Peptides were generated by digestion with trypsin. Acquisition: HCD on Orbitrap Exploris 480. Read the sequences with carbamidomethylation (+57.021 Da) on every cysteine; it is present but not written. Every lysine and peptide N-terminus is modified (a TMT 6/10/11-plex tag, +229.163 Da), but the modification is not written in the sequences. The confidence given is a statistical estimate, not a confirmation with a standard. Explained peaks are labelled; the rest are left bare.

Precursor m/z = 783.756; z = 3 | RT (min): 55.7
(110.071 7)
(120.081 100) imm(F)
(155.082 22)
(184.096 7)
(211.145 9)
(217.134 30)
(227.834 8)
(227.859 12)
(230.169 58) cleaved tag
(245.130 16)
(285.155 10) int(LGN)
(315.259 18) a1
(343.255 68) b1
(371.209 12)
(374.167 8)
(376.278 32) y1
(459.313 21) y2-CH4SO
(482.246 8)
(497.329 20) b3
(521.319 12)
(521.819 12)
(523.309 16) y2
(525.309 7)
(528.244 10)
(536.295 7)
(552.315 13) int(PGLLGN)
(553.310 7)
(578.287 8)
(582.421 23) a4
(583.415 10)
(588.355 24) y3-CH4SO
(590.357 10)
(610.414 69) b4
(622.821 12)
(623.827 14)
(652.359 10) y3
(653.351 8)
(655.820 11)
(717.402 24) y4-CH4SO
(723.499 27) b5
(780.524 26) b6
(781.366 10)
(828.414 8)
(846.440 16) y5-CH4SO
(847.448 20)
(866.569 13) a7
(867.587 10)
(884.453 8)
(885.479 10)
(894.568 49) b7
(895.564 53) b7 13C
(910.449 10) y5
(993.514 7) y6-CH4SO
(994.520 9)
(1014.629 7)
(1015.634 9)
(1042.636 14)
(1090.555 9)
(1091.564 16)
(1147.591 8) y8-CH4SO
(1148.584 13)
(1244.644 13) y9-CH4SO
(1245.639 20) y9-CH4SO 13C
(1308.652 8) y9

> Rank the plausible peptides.
LPGLLGNFPGPFEEEM[Oxidation]K (prob. 99%)